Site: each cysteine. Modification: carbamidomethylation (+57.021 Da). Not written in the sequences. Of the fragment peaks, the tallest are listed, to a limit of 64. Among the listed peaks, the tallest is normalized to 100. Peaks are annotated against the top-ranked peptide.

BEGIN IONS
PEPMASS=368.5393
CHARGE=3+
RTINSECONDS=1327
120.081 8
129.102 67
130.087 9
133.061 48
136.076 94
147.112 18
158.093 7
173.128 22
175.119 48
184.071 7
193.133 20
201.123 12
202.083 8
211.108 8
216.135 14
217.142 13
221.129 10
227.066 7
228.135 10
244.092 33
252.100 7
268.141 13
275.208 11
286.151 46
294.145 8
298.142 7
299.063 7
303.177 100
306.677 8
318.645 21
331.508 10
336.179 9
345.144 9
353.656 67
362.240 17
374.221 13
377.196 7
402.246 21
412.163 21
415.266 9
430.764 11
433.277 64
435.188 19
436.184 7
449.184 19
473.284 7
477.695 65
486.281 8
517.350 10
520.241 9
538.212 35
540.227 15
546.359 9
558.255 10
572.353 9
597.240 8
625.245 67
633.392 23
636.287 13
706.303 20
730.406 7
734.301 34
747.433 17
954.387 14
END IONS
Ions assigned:
y1-H2O	129.102
y1-NH3	130.087
y1	147.112
y4^2+	217.142
b2-NH3	227.066
b2	244.092
y2	275.208
y3	362.240
y7^2+	374.221
y4-H2O	415.266
y8^2+	430.764
y4	433.277
y9-NH3^2+	486.281
y5	546.359
b5	558.255
y6	633.392
y7-NH3	730.406
y7	747.433
Peptide candidates:
* DQLNSLASKK - 0.99
Matched intensity: 25%; Cleavages seen: 8 of 9; Source protein: C3/C5 convertase (si:ch1073-280e3.1, A0A8C4IF69); Species: Dicentrarchus labrax; Observed mass: 1102.596 Da

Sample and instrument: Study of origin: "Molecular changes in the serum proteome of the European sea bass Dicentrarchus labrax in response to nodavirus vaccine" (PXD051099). In terms of species, the sample is from Dicentrarchus labrax. Recorded for this sample: material: blood serum. The sample was digested using trypsin. The mass spectrometer was Orbitrap Exploris 480.